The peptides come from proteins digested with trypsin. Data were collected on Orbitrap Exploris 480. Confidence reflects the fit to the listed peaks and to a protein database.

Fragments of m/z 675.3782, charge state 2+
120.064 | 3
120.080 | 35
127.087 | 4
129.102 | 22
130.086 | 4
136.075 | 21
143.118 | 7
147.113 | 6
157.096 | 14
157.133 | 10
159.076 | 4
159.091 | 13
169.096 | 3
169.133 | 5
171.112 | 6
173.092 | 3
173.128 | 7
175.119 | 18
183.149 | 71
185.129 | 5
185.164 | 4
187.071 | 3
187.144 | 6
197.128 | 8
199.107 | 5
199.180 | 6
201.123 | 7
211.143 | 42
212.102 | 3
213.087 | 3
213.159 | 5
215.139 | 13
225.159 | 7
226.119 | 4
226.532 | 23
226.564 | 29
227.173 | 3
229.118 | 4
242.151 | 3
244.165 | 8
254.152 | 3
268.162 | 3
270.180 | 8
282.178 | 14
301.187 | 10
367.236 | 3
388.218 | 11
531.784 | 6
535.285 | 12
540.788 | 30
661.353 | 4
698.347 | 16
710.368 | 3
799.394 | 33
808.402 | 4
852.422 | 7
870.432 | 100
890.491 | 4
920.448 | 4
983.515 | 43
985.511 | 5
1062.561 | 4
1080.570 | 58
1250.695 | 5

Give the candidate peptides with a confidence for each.
VGLPLATYFSGPK, 99%

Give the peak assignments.
y1 147.11
y2 244.17
y3 301.19
y4 388.22
y5 535.29
y6 698.35
y7 799.39
y8 870.43
y9 983.52
y10 1080.57
y10^2 540.79
b2 157.10
b3 270.18
b4 367.24
y1-NH3 130.09
y8-H2O 852.42
y10-H2O 1062.56
y10-H2O^2 531.78
a2 129.10
int. GL-CO 143.12
int. LA-CO 157.13
int. GL 171.11
int. AT 173.09
int. LP-CO 183.15
int. LA 185.13
int. LP 211.14
int. GLP 268.16
int. PLA 282.18
F immonium 120.08
Y immonium 136.08